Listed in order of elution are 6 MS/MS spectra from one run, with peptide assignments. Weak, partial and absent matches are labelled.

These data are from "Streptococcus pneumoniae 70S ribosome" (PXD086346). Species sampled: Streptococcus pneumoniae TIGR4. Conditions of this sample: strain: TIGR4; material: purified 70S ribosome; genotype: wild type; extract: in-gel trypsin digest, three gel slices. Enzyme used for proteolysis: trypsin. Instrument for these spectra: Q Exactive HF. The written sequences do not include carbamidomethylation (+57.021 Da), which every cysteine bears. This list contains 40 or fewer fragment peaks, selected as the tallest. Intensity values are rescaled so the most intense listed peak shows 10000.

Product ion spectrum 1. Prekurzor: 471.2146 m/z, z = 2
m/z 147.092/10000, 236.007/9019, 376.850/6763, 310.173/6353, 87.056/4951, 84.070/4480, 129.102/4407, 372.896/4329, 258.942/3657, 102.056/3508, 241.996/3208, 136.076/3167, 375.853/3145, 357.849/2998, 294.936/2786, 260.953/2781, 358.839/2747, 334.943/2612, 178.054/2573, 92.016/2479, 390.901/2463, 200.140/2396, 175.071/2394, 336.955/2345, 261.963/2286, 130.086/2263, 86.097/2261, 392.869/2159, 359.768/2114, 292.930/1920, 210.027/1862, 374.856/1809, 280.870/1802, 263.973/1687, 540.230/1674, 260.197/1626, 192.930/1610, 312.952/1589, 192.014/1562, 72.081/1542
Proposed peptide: SSNIDDYK
Conf.: 0.90
Runners-up: none
Peak labels:
310.173 y2+
540.230 y4+
175.071 b2+
129.102 y1-H2O+
130.086 y1-NH3+
86.097 immonium L/I
87.056 immonium N
136.076 immonium Y

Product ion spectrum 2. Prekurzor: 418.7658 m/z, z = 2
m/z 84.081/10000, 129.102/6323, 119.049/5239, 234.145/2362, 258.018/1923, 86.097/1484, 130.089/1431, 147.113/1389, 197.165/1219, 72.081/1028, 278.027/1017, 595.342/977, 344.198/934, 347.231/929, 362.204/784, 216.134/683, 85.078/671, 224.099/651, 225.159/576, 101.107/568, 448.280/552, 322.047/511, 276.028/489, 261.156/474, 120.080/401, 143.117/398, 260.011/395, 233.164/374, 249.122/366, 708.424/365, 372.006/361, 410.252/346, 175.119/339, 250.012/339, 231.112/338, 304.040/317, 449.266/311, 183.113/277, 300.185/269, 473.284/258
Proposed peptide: KLFTLSK
Conf.: 0.99
Runners-up: none
Peak labels:
147.113 y1+
234.145 y2+
347.231 y3+
448.280 y4+
595.342 y5+
708.424 y6+
129.102 y1-H2O+
216.134 y2-H2O+
225.159 b2-NH3+
473.284 b4-NH3+
101.107 a1+
410.252 p-NH3++
84.081 immonium K-NH3
86.097 immonium L/I
120.080 immonium F

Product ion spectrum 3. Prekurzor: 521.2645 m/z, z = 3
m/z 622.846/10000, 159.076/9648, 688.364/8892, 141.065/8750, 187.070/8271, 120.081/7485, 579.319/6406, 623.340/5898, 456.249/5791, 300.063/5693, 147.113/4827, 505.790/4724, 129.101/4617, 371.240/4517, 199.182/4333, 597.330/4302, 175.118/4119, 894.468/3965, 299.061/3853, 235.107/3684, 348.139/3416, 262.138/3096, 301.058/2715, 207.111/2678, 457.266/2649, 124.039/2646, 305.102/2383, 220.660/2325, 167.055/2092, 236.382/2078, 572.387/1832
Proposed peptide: GEMSFVGTRPEVPR
Conf.: 0.99
Runners-up: none
Peak labels:
175.118 y1+
371.240 y3+
597.330 y5+
456.249 y8++
505.790 y9++
579.319 y10++
622.846 y11++
688.364 y12++
187.070 b2+
894.468 y8-NH3+
159.076 a2+
207.111 internal SF-CO
235.107 internal SF
120.081 immonium F

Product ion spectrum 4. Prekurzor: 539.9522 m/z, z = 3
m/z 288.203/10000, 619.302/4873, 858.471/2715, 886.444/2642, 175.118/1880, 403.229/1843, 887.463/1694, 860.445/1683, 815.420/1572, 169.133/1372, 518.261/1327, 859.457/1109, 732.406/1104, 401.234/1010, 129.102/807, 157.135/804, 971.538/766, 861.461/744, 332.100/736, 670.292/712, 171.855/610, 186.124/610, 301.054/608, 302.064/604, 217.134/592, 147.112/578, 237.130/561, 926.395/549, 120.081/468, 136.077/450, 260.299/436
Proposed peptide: LMRPPYGAITDDIR
Conf.: 0.99
Runners-up: none
Peak labels:
175.118 y1+
288.203 y2+
403.229 y3+
518.261 y4+
619.302 y5+
860.445 y8+
401.234 b3+
815.420 b7+
217.134 a2+
136.077 immonium Y

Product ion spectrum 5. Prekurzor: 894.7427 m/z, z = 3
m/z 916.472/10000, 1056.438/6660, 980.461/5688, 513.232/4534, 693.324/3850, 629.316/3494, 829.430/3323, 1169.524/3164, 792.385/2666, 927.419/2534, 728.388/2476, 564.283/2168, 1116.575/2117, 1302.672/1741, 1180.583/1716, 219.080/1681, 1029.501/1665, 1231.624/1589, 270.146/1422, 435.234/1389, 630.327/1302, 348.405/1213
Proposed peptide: TPANEPSTEELM[+15.9949]ADSLSTVEEIM[+15.9949]R
Conf.: 0.90
Runners-up: none
Peak labels:
435.234 y3+
564.283 y4+
693.324 y5+
792.385 y6+
980.461 y8+
1180.583 y10+
270.146 b3+
513.232 b5+
927.419 b9+
1056.438 b10+
1169.524 b11+
728.388 y6-CH4SO+
916.472 y8-CH4SO+
219.080 internal M[+15.9949]A

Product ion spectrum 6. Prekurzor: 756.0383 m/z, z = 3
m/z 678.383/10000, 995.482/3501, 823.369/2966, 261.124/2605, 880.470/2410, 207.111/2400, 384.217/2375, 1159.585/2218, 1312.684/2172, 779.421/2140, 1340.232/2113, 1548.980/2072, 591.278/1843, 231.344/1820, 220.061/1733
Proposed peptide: DKNNFFGITAYDTTPYLSAK
Conf.: 0.60
Runners-up: none
Peak labels:
678.383 y6+
779.421 y7+
880.470 y8+
823.369 b7+
261.124 internal PY